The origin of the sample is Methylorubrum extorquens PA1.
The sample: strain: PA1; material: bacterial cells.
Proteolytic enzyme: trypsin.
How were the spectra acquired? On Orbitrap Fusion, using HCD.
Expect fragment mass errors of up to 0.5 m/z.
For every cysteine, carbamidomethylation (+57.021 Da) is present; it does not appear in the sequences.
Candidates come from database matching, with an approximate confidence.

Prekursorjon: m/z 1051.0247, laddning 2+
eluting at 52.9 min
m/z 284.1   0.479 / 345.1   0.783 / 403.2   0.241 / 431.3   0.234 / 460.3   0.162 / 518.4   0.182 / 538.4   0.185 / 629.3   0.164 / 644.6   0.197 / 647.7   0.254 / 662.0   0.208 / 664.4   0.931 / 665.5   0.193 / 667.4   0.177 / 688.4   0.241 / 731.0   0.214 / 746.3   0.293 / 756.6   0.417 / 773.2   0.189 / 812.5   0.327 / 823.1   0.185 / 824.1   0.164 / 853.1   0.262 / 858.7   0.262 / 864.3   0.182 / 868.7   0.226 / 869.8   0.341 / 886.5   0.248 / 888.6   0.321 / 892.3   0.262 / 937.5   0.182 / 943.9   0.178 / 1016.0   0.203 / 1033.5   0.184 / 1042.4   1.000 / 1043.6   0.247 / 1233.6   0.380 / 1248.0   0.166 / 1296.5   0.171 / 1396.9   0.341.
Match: SKFDNLYGCKESLVDGIR
How sure: 90%
Modifications: only the fixed ones
Chemical formula: C91H145N25O30S
Matched intensity: 34%
Bond coverage: 5 of 17
Species: Methylorubrum extorquens
Neutral mass: 2100.035 Da
Annotation:
m/z 284.1   0.479 "unknown" / 345.1   0.783 "y3 or b3-H2O" / 403.2   0.241 "unknown" / 431.3   0.234 "unknown" / 460.3   0.162 "y4 or b4-H2O" / 518.4   0.182 "unknown" / 538.4   0.185 "unknown" / 629.3   0.164 "unknown" / 644.6   0.197 "unknown" / 647.7   0.254 "unknown" / 662.0   0.208 "unknown" / 664.4   0.931 "unknown" / 665.5   0.193 "unknown" / 667.4   0.177 "unknown" / 688.4   0.241 "b6-NH3" / 731.0   0.214 "unknown" / 746.3   0.293 "unknown" / 756.6   0.417 "unknown" / 773.2   0.189 "unknown" / 812.5   0.327 "y14++" / 823.1   0.185 "unknown" / 824.1   0.164 "unknown" / 853.1   0.262 "unknown" / 858.7   0.262 "unknown" / 864.3   0.182 "unknown" / 868.7   0.226 "b7" / 869.8   0.341 "unknown" / 886.5   0.248 "unknown" / 888.6   0.321 "y8" / 892.3   0.262 "unknown" / 937.5   0.182 "unknown" / 943.9   0.178 "y16++" / 1016.0   0.203 "unknown" / 1033.5   0.184 "unknown" / 1042.4   1.000 "precursor-H2O++" / 1043.6   0.247 "unknown" / 1233.6   0.380 "y11" / 1248.0   0.166 "unknown" / 1296.5   0.171 "unknown" / 1396.9   0.341 "y12".